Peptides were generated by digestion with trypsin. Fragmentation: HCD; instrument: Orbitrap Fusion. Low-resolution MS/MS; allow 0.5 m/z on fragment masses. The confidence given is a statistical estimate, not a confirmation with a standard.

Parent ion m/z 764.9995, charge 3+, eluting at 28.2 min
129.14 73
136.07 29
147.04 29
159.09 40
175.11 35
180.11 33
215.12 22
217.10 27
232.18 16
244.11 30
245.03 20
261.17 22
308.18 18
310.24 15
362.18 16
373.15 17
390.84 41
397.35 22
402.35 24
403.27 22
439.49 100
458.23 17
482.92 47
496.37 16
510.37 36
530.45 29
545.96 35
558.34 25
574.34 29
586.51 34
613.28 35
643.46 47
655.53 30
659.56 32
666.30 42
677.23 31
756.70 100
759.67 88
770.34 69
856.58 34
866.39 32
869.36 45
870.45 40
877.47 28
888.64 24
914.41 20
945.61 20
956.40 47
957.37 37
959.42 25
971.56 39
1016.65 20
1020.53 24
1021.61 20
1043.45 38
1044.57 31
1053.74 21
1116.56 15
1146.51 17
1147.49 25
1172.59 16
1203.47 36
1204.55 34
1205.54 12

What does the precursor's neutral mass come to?
It is 2291.977 Da, since (m/z − 1.00728) × 3 gives that value.

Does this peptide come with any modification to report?
Yes. Modification entry: oxidation on M2.

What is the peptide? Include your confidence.
LM(+15.99)GIKSEDEAGCSSVDEESYK (99%)

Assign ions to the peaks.
y1 (147.04); y2 (310.24); y6 (770.34); y7 (869.36); y8 (956.40); y9 (1043.45); y10 (1146.51); y11 (1203.47); y18+++ (659.56); b2 (261.17); b9++ (510.37); b10++ (545.96); b11 (1147.49); y1-H2O (129.14); immonium Y (136.07); y9 13C (1044.57); y11 13C (1204.55)

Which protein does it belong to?
Arginine/serine-rich coiled-coil protein 2 (Rsrc2, A2RTL5), residues 313 to 333.

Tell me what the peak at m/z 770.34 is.
The peak at m/z 770.34 belongs to y6, i.e. the last 6 residues (DEESYK), charge 1+.